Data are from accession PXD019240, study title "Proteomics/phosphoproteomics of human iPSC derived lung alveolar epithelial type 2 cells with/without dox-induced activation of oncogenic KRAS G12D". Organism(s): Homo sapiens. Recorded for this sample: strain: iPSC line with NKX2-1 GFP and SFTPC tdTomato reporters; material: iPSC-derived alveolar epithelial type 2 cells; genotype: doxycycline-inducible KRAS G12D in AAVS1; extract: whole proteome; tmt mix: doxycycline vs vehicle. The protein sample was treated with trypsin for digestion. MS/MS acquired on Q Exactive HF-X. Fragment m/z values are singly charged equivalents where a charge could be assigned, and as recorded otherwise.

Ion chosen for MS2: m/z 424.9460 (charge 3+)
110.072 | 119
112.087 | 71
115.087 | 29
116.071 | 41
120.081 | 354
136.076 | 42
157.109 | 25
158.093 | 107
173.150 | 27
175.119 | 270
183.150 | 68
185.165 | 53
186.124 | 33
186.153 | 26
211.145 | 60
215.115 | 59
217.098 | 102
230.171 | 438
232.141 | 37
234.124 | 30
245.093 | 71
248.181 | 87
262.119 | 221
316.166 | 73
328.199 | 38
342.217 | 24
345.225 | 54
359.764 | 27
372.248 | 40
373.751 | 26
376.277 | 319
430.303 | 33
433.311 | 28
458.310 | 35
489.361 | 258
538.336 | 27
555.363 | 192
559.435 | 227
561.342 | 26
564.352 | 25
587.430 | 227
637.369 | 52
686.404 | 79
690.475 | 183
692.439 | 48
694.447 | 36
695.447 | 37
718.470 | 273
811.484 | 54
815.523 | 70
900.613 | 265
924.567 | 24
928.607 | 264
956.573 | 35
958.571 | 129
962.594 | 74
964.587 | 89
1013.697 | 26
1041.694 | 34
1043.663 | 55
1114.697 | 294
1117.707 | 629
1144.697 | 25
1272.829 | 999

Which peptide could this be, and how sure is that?
(tmt)-K(tmt)MPIIGR, 0.99

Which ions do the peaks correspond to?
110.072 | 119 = ?
112.087 | 71 = imm(R-NH3)
115.087 | 29 = ?
116.071 | 41 = ?
120.081 | 354 = ?
136.076 | 42 = ?
157.109 | 25 = y1-H2O
158.093 | 107 = y1-NH3
173.150 | 27 = ?
175.119 | 270 = y1
183.150 | 68 = ?
185.165 | 53 = ?
186.124 | 33 = ?
186.153 | 26 = ?
211.145 | 60 = ?
215.115 | 59 = y2-NH3
217.098 | 102 = ?
230.171 | 438 = intact tag
232.141 | 37 = y2
234.124 | 30 = ?
245.093 | 71 = ?
248.181 | 87 = ?
262.119 | 221 = ?
316.166 | 73 = ?
328.199 | 38 = y3-NH3
342.217 | 24 = ?
345.225 | 54 = y3
359.764 | 27 = ?
372.248 | 40 = ?
373.751 | 26 = ?
376.277 | 319 = ?
430.303 | 33 = ?
433.311 | 28 = ?
458.310 | 35 = y4
489.361 | 258 = ?
538.336 | 27 = y5-NH3
555.363 | 192 = y5
559.435 | 227 = a1
561.342 | 26 = ?
564.352 | 25 = ?
587.430 | 227 = b1
637.369 | 52 = ?
686.404 | 79 = y6
690.475 | 183 = a2
692.439 | 48 = ?
694.447 | 36 = ?
695.447 | 37 = ?
718.470 | 273 = b2
811.484 | 54 = ?
815.523 | 70 = b3
900.613 | 265 = a4
924.567 | 24 = ?
928.607 | 264 = b4
956.573 | 35 = ?
958.571 | 129 = ?
962.594 | 74 = ?
964.587 | 89 = ?
1013.697 | 26 = a5
1041.694 | 34 = b5
1043.663 | 55 = ?
1114.697 | 294 = ?
1117.707 | 629 = ?
1144.697 | 25 = ?
1272.829 | 999 = precursor

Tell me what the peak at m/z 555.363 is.
m/z 555.363 is labelled y5, which refers to the last 5 residues (PIIGR), charge 1+.